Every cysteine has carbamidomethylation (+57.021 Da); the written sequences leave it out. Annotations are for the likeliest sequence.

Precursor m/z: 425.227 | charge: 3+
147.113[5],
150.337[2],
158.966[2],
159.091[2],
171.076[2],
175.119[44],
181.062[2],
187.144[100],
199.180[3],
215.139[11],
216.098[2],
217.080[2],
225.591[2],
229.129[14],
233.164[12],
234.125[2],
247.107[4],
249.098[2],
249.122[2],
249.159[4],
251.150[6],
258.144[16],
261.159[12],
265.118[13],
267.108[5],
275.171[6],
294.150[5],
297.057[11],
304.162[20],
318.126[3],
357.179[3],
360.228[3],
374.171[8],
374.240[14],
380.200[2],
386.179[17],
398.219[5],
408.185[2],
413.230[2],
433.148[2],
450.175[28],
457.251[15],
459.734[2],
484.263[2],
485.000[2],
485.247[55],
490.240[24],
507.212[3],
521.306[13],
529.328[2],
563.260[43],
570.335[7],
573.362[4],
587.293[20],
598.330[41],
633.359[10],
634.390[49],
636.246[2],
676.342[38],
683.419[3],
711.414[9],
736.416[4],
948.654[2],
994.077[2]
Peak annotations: y(1) at 175.119, y(3)-NH3++ at 217.080, y(3)++ at 225.591, b(3) at 386.179, y(3)-NH3 at 433.148, y(3) at 450.175, a(4) at 457.251, b(4) at 485.247, y(4) at 563.260, a(5) at 570.335, b(5) at 598.330, y(5) at 676.342, a(6) at 683.419, b(6) at 711.414
Possible sequences:
* DRNVLIICDR (prob. 0.99)
Mods: only the fixed ones
Formula: C52H92N18O17S
Intensity explained: 41%
Bond coverage: 6 of 9
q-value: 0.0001
Protein: NadR/Ttd14 AAA domain-containing protein (unc-132, O01619)
Position in protein: 188-197
Protein's organism: Caenorhabditis elegans
Precursor neutral mass: 1272.659 Da
Order not shown by the fragments: D1-N3, C8-D9

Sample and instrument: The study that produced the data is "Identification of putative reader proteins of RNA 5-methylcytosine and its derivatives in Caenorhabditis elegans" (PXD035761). Material from Caenorhabditis elegans was analysed. Experimental condition: material: whole worm lysate, RNA bait pulldown; time: gravid adult; medium: NGM plates with E. coli HB101. Proteins were proteolysed with trypsin. Instrument for these spectra: Q Exactive. The peak lists were processed by MaxQuant, which moves fragments of known charge to their 1+ m/z.